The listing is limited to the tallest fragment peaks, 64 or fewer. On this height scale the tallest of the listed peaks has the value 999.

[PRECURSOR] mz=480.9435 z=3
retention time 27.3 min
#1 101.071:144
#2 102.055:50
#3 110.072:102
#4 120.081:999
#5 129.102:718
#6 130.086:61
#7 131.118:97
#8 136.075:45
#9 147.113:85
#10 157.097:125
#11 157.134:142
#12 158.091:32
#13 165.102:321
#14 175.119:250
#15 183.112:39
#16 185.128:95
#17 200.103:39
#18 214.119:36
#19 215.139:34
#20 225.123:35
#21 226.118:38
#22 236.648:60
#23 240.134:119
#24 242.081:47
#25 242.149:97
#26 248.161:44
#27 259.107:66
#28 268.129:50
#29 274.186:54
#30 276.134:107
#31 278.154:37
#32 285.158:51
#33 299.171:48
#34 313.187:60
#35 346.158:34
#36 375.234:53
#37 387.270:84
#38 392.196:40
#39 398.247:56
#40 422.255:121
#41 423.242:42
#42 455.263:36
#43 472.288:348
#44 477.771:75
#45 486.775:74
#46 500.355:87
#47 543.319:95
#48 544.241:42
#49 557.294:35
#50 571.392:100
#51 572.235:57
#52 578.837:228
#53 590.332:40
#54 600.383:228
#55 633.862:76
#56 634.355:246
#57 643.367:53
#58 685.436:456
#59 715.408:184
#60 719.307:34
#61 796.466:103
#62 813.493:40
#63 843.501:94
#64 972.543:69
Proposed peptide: (carb)-LQALEKDKPSLR (prob. 99%)
PTMs: carbamylation on the N-terminus; Theoretical neutral mass: 1439.8096 Da; Mass error: -0.7 ppm; Explained intensity: 50%; Cleavages seen: 10 of 11; Protein's organism: Homo sapiens
Explained peaks: 101.071 = Imm-Q | 102.055 = Imm-E | 129.102 = a1 | 157.097 = b1 | 157.134 = internal AL-CO | 158.091 = y1-NH3 | 175.119 = y1 | 185.128 = internal AL | 200.103 = internal QA | 236.648 = y4 2+ | 268.129 = b2-NH3 | 285.158 = b2 | 313.187 = internal QAL | 375.234 = y3 | 422.255 = y7 2+ | 455.263 = y4-NH3 | 472.288 = y4 | 477.771 = y8-H2O 2+ | 486.775 = y8 2+ | 543.319 = y9 2+ | 578.837 = y10 2+ | 600.383 = y5 | 633.862 = b11 2+ | 634.355 = y11-NH3 2+ | 715.408 = y6 | 843.501 = y7 | 972.543 = y8

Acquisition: The origin of the sample is Homo sapiens. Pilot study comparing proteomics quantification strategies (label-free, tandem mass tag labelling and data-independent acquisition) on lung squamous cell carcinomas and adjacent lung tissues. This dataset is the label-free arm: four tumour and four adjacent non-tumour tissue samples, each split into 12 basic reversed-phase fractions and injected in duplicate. Sample conditions: material: lung tissue; clinical group: lung squamous cell carcinoma tumor; method: label-free LC-MS/MS, Q Exactive, basic reversed-phase fractionation; fraction: bRPLC fraction 01. Digest: trypsin. Acquired with HCD fragmentation.